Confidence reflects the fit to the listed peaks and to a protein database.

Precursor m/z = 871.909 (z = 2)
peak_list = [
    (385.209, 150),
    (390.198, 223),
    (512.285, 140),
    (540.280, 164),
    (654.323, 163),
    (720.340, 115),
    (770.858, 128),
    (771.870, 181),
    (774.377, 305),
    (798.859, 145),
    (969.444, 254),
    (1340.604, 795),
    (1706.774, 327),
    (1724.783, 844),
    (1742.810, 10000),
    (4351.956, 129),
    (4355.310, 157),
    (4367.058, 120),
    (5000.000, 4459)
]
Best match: TTTVHNSNNPTWNEK, probability 90%
Modifications: none
Calculated mass: 1741.8020 Da
Explained intensity: 67%
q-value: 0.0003
Protein: C2 domain-containing protein (EDS130_LOCUS42283, A0A815SMR8)
Stretches of unproven order: S7-N9, P10-W12, N13-E14
Fragment matches:
390.198  y3
774.377  y6
1340.604  y11
720.340  y12 2+
770.858  y13 2+
540.280  b5
654.323  b6
969.444  b9
798.859  b14 2+
385.209  b4-H2O
512.285  a5
1742.810  precursor

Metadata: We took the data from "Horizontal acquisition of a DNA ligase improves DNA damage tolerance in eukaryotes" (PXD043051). Sample from Adineta vaga. Conditions of this sample: material: whole animal soluble protein extract. Digestion: trypsin. For these measurements the instrument was timsTOF Pro.